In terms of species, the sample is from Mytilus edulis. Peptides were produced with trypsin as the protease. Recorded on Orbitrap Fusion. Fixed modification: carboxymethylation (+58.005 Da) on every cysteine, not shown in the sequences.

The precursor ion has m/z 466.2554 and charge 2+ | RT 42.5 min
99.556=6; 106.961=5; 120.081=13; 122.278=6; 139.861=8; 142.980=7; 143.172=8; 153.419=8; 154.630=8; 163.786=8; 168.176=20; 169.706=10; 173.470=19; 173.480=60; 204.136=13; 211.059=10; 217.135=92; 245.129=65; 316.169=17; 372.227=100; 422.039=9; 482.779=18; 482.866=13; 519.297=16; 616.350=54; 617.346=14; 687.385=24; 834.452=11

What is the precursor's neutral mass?
Neutral mass: 930.496 Da; formula: (m/z − 1.00728) × 2.

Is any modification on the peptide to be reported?
No modifications to list.

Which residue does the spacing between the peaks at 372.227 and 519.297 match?
The peaks are 147.070 apart, matching phenylalanine (F) with residue mass 147.068.

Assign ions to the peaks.
m/z 204.136: y2
m/z 372.227: y4
m/z 519.297: y5
m/z 616.350: y6
m/z 687.385: y7
m/z 834.452: y8
m/z 245.129: b2
m/z 316.169: b3
m/z 217.135: a2
m/z 120.081: immonium F

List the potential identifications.
PFAPFPAGK 99%

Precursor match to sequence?
The calculated m/z is 466.2554, so the error is -0.1 ppm.